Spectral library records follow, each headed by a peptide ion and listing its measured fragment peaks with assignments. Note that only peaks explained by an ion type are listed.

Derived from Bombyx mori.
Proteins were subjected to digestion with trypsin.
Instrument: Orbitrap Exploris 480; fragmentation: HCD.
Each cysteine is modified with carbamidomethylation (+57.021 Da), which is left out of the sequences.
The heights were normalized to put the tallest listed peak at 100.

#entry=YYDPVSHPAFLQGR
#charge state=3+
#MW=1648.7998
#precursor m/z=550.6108
#peak_mz,intensity,label
158.09,10,y1-NH3
175.12,33,y1
232.14,5,y2
299.14,57,a2
327.14,5,b2
463.25,5,y8++
473.28,5,y4
596.32,7,y11-NH3++
604.84,6,y11++
620.36,9,y5
691.40,10,y6
771.42,5,y7-NH3
788.45,100,y7
925.51,9,y8
1012.54,15,y9
Match confidence: confident, 99%

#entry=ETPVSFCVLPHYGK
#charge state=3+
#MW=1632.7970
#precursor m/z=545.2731
#peak_mz,intensity,label
187.11,3,y2-NH3
203.10,27,a2
204.14,11,y2
213.09,14,b2-H2O
231.10,13,b2
266.15,8,int. PVS-H2O
284.16,16,int. PVS
310.14,6,b3-H2O
348.21,2,int. LPH
357.70,2,y6++
367.20,31,y3
395.14,12,int. SFC
398.19,7,int. PHY
407.18,3,int. FCV
447.27,3,int. VLPH
455.21,3,int. PHYG
486.25,3,y4-H2O
487.25,4,y8++
494.21,6,int. VSFC
504.26,21,y4
514.25,4,b5
591.26,14,int. PVSFC
601.31,100,y5
604.31,2,y10++
690.33,8,int. PVSFCV
714.40,23,y6
813.47,16,y7
973.50,19,y8
1120.57,5,y9
1207.59,16,y10
Match confidence: fairly confident, 90%

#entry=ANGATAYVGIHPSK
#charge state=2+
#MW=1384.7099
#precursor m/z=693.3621
#peak_mz,intensity,label
147.11,87,y1
158.09,15,a2
186.09,11,b2
234.15,19,y2
297.12,54,b4-NH3
308.17,26,int. GIH
314.15,39,b4
331.20,100,y3
391.20,19,int. AYVG
398.17,45,b5-NH3
407.24,16,int. VGIH
450.25,21,y4-H2O
468.26,32,y4
469.21,16,b6-NH3
638.37,63,y6
649.34,15,y13-NH3++
737.44,59,y7
900.50,90,y8
971.54,78,y9
1072.59,85,y10
1200.64,13,y12
Match confidence: fairly confident, 90%